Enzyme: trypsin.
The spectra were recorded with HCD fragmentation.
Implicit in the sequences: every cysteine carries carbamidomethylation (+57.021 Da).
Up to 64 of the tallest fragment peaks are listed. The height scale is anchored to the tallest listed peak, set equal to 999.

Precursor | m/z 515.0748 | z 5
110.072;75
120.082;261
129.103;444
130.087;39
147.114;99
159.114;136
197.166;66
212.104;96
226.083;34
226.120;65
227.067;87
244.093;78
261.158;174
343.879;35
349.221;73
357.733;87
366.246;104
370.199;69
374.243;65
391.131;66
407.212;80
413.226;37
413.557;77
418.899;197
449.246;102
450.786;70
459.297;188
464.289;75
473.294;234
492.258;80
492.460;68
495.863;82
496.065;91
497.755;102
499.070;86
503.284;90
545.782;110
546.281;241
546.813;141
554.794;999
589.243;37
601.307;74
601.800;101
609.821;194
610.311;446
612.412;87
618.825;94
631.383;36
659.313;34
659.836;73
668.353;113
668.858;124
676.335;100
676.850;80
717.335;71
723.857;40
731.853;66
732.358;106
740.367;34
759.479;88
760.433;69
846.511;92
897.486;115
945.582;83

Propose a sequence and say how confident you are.
KIKELFSVM[Oxidation]QDQPNHEKELNK
Estimated confidence: confident

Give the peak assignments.
y9²⁺ (554.794); y10-NH3²⁺ (610.311); y1-H2O (129.103); imm(F) (120.082); y9-NH3²⁺ (546.281); b8²⁺ (473.294); y10-H2O²⁺ (609.821); y2 (261.158); b9²⁺ (546.813); b11²⁺ iso1 (668.858); y7 (897.486); b11²⁺ (668.353); y12-NH3²⁺ iso1 (732.358); y8-NH3²⁺ (497.755); y7²⁺ (449.246); y11²⁺ (676.335); y1 (147.114); internal PN (212.104); y10²⁺ (618.825); b7 (846.511); y4 (503.284); b6 (759.479); b5 (612.412); b8 (945.582); internal QD (244.093); b8-H2O²⁺ (464.289); imm(H) (110.072); b11-NH3²⁺ (659.836); y9³⁺ (370.199); internal M[Oxidation]QD (391.131); y12-NH3²⁺ (731.853); y3 (374.243); internal QP (226.120); y1-NH3 (130.087); y5 (631.383); y12²⁺ (740.367)

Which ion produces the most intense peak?
m/z 554.794 is y9²⁺: the last 9 residues (PNHEKELNK), charge 2+.

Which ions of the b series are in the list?
b5, b6, b7, b8, b9 and b11.

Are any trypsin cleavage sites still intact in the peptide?
3: after K1, K3 and K17.

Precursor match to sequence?
From the calculated m/z, 515.0705, an error of +8.3 ppm follows.